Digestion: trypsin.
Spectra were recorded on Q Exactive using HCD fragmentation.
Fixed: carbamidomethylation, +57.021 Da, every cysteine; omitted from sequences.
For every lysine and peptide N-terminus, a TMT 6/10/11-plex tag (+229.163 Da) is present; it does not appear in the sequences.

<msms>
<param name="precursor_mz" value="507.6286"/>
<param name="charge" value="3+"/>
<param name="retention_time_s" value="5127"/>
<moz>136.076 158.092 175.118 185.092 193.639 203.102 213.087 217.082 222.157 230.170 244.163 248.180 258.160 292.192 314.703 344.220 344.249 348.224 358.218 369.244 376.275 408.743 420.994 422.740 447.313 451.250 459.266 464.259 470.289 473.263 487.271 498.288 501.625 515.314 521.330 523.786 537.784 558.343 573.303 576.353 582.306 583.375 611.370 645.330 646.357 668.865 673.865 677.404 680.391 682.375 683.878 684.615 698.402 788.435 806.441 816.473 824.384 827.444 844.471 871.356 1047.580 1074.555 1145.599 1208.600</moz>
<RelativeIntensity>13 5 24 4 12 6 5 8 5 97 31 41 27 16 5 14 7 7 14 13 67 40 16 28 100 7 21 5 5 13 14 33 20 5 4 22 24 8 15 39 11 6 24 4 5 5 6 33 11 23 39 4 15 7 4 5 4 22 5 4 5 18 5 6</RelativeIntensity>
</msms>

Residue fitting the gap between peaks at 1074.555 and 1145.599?
The separation is 71.044, consistent with alanine (A) at residue mass 71.037.

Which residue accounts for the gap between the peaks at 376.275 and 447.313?
That is a gap of 71.038, so it matches alanine (A) (residue mass 71.037).

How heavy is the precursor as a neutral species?
It is 1519.864 Da, since (m/z − 1.00728) × 3 gives that value.

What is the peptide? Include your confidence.
REISETEAK - very high

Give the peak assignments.
376.275,y_1
447.313,y_2
576.353,y_3
677.404,y_4
806.441,y_5
193.639,b_1(2+)
515.314,b_2
258.160,b_2(2+)
314.703,b_3(2+)
358.218,b_4(2+)
844.471,b_5
422.740,b_5(2+)
473.263,b_6(2+)
1074.555,b_7
537.784,b_7(2+)
1145.599,b_8
573.303,b_8(2+)
558.343,y_3-H2O
788.435,y_5-H2O
498.288,b_2-NH3
611.370,b_3-NH3
698.402,b_4-NH3
827.444,b_5-NH3
464.259,b_6-H2O(2+)
816.473,a_5
501.625,parent-H2O(3+)
217.082,internal SE
230.170,cleaved tag

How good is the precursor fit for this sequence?
Calculated m/z: 507.6277; error: +1.8 ppm.

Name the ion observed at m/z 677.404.
m/z 677.404 is due to y_4, that is, the last 4 residues (TEAK), charge 1+.

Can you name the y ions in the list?
y1, y2, y3, y4 and y5.